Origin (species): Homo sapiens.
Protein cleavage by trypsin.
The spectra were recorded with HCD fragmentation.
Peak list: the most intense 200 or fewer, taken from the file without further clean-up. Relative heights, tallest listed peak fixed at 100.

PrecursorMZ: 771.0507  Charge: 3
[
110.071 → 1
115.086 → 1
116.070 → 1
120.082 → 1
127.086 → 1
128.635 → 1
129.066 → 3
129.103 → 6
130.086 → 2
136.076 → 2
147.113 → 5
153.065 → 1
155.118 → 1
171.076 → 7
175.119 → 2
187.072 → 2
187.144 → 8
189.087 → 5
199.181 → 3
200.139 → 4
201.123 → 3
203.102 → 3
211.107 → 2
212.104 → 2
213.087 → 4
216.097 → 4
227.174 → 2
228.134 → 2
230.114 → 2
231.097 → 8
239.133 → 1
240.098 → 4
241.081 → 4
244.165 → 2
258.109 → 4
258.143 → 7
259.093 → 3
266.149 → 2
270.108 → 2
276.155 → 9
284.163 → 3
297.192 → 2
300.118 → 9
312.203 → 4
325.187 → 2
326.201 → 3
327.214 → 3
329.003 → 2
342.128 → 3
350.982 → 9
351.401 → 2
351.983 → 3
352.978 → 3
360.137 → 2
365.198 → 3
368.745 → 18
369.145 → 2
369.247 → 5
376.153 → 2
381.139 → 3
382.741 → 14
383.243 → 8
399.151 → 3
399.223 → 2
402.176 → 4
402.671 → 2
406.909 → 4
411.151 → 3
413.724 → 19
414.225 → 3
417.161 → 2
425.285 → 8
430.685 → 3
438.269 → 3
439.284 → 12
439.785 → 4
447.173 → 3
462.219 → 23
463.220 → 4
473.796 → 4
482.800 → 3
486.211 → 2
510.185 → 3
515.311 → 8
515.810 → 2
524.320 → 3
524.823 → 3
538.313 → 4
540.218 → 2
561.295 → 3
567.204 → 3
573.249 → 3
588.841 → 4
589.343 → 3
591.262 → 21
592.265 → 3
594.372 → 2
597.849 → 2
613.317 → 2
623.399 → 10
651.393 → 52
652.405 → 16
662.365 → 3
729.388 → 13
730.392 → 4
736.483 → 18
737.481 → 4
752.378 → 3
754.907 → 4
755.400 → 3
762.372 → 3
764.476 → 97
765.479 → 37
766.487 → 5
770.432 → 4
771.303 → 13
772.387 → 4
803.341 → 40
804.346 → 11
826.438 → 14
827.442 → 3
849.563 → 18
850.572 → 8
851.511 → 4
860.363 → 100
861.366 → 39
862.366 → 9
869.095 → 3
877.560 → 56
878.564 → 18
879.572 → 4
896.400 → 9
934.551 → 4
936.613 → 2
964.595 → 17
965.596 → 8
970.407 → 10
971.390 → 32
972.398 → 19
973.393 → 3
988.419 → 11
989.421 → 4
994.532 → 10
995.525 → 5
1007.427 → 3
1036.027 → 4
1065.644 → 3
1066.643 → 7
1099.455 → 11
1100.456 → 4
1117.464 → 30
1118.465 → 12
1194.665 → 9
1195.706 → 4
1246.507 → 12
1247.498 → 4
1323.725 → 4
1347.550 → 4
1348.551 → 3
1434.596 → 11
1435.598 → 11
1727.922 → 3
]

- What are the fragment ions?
  129.10 -> y1-H2O | 130.09 -> y1-NH3 | 147.11 -> y1 | 171.08 -> internal ST-H2O | 187.07 -> internal EG | 189.09 -> internal ST | 199.18 -> internal LI-CO | 201.12 -> internal IS | 203.10 -> y3^2+ | 212.10 -> internal GPG | 213.09 -> internal PD | 227.17 -> internal LI | 230.11 -> internal EQ-CO | 231.10 -> internal TQ[Deamidated] | 240.10 -> internal EQ-H2O | 241.08 -> internal Q[Deamidated]E-H2O | 258.11 -> internal EQ | 258.14 -> y2-H2O | 259.09 -> internal Q[Deamidated]E | 270.11 -> internal GPD | 276.16 -> y2 | 325.19 -> internal GPGL | 326.20 -> b7^2+ | 327.21 -> b3 | 342.13 -> internal PDE | 360.14 -> internal TQ[Deamidated]E | 382.74 -> b8^2+ | 383.24 -> b8^2+ 13C | 399.15 -> internal GPDE | 402.18 -> y7^2+ | 430.69 -> y8^2+ | 439.28 -> b9^2+ | 439.79 -> b9^2+ 13C | 447.17 -> internal STQ[Deamidated]E | 462.22 -> y4 | 463.22 -> y4 13C | 473.80 -> b10-H2O^2+ | 482.80 -> b10^2+ | 524.32 -> b11-H2O^2+ | 524.82 -> b11-H2O^2+ 13C | 538.31 -> b6 | 573.25 -> y5-H2O | 588.84 -> b12-H2O^2+ | 589.34 -> b12-H2O^2+ 13C | 591.26 -> y5 | 592.27 -> y5 13C | 597.85 -> b12^2+ | 623.40 -> a7 | 651.39 -> b7 | 662.37 -> b13^2+ | 736.48 -> a8 | 737.48 -> a8 13C | 754.91 -> b15^2+ | 764.48 -> b8 | 765.48 -> b8 13C | 766.49 -> b8 13C2 | 803.34 -> y7 | 804.35 -> y7 13C | 849.56 -> a9 | 850.57 -> a9 13C | 860.36 -> y8 | 861.37 -> y8 13C | 862.37 -> y8 13C2 | 877.56 -> b9 | 878.56 -> b9 13C | 879.57 -> b9 13C2 | 964.60 -> b10 | 965.60 -> b10 13C | 970.41 -> y9-H2O | 971.39 -> y9-NH3 | 972.40 -> y9-NH3 13C | 973.39 -> y9-NH3 13C2 | 988.42 -> y9 | 989.42 -> y9 13C | 1065.64 -> b11 | 1099.46 -> y10-H2O | 1100.46 -> y10-H2O 13C | 1117.46 -> y10 | 1118.47 -> y10 13C | 1246.51 -> y11 | 1323.73 -> b13 | 1347.55 -> y12 | 1348.55 -> y12 13C | 1434.60 -> y13 | 1435.60 -> y13 13C

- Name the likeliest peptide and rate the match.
  GLRGPGLIISTQ[Deamidated]EQGPDEGEEK, probability 99%

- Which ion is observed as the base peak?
  Assignment for m/z 860.363: y8, i.e. the last 8 residues (GPDEGEEK), charge 1+.

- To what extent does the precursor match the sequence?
  Referenced to the computed m/z of 771.0519, the error is -1.6 ppm.

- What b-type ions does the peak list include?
  b3, b6, b7, b8, b9, b10, b11, b12, b13 and b15.